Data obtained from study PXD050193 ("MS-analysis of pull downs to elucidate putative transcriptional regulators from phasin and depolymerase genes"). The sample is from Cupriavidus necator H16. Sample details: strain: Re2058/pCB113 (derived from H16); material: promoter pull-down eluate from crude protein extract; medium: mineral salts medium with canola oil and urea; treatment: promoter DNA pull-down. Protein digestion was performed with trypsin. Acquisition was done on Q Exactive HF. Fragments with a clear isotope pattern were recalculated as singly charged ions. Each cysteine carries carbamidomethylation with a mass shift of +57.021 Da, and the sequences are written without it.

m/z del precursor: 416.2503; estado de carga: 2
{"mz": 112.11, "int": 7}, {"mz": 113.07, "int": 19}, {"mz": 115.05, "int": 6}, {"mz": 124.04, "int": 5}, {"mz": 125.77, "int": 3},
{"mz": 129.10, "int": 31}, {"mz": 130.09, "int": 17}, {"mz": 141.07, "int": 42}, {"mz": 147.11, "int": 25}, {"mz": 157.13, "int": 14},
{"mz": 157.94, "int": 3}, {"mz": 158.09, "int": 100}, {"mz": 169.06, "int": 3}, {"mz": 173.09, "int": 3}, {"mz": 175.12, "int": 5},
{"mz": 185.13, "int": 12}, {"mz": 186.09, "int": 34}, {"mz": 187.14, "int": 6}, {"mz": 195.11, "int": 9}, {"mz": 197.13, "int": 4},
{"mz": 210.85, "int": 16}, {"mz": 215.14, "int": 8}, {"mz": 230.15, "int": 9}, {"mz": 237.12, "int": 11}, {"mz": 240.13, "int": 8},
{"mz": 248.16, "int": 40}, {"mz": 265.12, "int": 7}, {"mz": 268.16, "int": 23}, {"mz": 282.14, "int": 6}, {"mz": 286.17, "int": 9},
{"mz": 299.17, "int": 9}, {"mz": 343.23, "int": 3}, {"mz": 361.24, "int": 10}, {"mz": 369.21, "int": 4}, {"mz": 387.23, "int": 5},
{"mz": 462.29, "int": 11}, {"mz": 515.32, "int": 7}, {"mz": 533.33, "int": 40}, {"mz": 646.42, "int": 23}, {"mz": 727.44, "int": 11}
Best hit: NALATLTK (confidence 99%)
Molecular formula: C36H66N10O12
Theoretical neutral mass: 830.4862 Da
Precursor mass error: -0.1 ppm
Bonds covered: 6 of 7
Stretches of unproven order: N1-A2
Labelled peaks:
{"mz": 112.11, "int": 7} "?", {"mz": 113.07, "int": 19} "?", {"mz": 115.05, "int": 6} "?", {"mz": 124.04, "int": 5} "?", {"mz": 125.77, "int": 3} "?",
{"mz": 129.10, "int": 31} "y1-H2O", {"mz": 130.09, "int": 17} "y1-NH3", {"mz": 141.07, "int": 42} "?", {"mz": 147.11, "int": 25} "y1", {"mz": 157.13, "int": 14} "int AL-CO",
{"mz": 157.94, "int": 3} "?", {"mz": 158.09, "int": 100} "a2", {"mz": 169.06, "int": 3} "b2-NH3", {"mz": 173.09, "int": 3} "int AT", {"mz": 175.12, "int": 5} "?",
{"mz": 185.13, "int": 12} "int AL", {"mz": 186.09, "int": 34} "b2", {"mz": 187.14, "int": 6} "int TL-CO", {"mz": 195.11, "int": 9} "?", {"mz": 197.13, "int": 4} "int TL-H2O",
{"mz": 210.85, "int": 16} "?", {"mz": 215.14, "int": 8} "int TL", {"mz": 230.15, "int": 9} "y2-H2O", {"mz": 237.12, "int": 11} "?", {"mz": 240.13, "int": 8} "?",
{"mz": 248.16, "int": 40} "y2", {"mz": 265.12, "int": 7} "?", {"mz": 268.16, "int": 23} "int LAT-H2O", {"mz": 282.14, "int": 6} "b3-NH3", {"mz": 286.17, "int": 9} "int LAT",
{"mz": 299.17, "int": 9} "b3", {"mz": 343.23, "int": 3} "y3-H2O", {"mz": 361.24, "int": 10} "y3", {"mz": 369.21, "int": 4} "?", {"mz": 387.23, "int": 5} "int ATLT",
{"mz": 462.29, "int": 11} "y4", {"mz": 515.32, "int": 7} "y5-H2O", {"mz": 533.33, "int": 40} "y5", {"mz": 646.42, "int": 23} "y6", {"mz": 727.44, "int": 11} "?"